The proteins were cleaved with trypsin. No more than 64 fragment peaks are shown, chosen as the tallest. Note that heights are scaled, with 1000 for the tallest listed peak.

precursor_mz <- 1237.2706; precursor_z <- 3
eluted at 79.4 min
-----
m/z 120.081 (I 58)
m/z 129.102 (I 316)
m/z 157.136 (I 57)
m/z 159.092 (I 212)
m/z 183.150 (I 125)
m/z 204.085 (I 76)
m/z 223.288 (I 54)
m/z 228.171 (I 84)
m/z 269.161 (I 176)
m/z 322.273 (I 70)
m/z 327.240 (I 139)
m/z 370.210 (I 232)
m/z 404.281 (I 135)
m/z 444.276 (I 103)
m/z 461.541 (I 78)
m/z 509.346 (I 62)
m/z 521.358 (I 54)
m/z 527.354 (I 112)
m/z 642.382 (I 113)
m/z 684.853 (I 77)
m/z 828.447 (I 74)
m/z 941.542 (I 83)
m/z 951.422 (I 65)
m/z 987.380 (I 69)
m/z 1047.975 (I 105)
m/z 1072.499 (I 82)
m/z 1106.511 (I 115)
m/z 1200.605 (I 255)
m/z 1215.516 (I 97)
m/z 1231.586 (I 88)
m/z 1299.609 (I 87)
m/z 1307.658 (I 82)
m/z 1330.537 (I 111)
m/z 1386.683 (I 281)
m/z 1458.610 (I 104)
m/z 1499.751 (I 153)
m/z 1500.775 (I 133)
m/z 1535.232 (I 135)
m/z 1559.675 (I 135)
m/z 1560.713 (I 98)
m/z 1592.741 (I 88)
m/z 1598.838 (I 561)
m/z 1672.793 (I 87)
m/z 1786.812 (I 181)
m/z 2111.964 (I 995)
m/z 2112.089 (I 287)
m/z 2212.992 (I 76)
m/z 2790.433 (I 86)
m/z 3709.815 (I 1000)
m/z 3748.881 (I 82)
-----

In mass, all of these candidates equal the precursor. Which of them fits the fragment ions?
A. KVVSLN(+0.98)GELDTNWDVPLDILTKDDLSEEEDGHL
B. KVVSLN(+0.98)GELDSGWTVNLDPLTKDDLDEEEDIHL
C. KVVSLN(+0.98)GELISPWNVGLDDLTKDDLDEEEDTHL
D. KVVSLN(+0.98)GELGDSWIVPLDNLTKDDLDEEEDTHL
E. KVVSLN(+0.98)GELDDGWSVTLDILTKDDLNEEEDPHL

D.

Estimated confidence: very high, 98%
Peak assignments: 159.09: immonium W, 228.17: b2, 269.16: y2, 327.24: b3, 370.21: y3, 509.35: b5-18, 527.35: b5, 642.38: b6, 684.85: b13-18^2, 828.45: b8, 941.54: b9, 951.42: y16^2, 987.38: y8, 1047.98: y18-17^2, 1200.61: b12, 1215.52: y10, 1231.59: prec-17^3, 1330.54: y11, 1386.68: b13, 1458.61: y12, 1499.75: b14, 1559.68: y13, 1598.84: b15, 1786.81: y15, 2111.96: y18, 3709.82: prec